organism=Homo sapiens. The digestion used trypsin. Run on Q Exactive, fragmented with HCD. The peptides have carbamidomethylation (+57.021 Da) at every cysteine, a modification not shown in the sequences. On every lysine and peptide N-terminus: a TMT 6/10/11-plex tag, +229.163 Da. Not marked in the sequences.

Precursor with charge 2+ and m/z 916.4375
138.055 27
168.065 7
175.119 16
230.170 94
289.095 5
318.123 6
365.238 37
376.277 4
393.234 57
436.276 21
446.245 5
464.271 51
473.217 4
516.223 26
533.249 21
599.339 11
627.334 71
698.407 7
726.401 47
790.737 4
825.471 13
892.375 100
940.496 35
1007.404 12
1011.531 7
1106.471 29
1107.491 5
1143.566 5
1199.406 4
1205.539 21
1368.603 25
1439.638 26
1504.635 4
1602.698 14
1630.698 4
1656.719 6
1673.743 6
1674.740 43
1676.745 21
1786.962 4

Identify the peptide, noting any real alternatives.
  YAYVVDACQPTCR - almost certain, 99%

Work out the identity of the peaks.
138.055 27 none
168.065 7 none
175.119 16 y1
230.170 94 cleaved tag
289.095 5 CQ internal
318.123 6 y2-NH3
365.238 37 a1
376.277 4 none
393.234 57 b1
436.276 21 a2
446.245 5 none
464.271 51 b2
473.217 4 none
516.223 26 y4-NH3
533.249 21 y4
599.339 11 a3
627.334 71 b3
698.407 7 a4
726.401 47 b4
790.737 4 none
825.471 13 b5
892.375 100 y7
940.496 35 b6
1007.404 12 y8
1011.531 7 b7
1106.471 29 y9
1107.491 5 none
1143.566 5 none
1199.406 4 none
1205.539 21 y10
1368.603 25 y11
1439.638 26 y12
1504.635 4 none
1602.698 14 none
1630.698 4 none
1656.719 6 none
1673.743 6 none
1674.740 43 none
1676.745 21 none
1786.962 4 none

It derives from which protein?
Mucin-5B (MUC5B, Q9HC84), residues 701 to 713.

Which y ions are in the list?
y1, y4, y7, y8, y9, y10, y11 and y12.

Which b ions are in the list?
b1, b2, b3, b4, b5, b6 and b7.